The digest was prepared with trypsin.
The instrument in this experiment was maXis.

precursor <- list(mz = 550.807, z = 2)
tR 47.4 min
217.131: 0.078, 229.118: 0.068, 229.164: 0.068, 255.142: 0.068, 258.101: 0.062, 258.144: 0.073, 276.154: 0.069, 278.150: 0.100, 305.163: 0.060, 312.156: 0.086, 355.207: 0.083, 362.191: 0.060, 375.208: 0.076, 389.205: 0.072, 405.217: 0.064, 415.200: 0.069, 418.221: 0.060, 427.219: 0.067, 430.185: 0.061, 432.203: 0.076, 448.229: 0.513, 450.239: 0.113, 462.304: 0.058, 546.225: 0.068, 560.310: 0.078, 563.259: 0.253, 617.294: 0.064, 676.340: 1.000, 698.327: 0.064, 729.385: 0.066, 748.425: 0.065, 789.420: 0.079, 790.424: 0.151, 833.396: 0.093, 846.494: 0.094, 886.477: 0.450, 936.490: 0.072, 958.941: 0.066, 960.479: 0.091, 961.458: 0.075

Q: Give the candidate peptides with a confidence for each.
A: ITPILDSWR (confidence 99%)

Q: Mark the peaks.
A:
676.34	y5
448.23	y3
886.48	y7
563.26	y4
789.42	y6
229.12	int. LD
546.23	y4-NH3

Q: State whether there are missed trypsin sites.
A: Zero.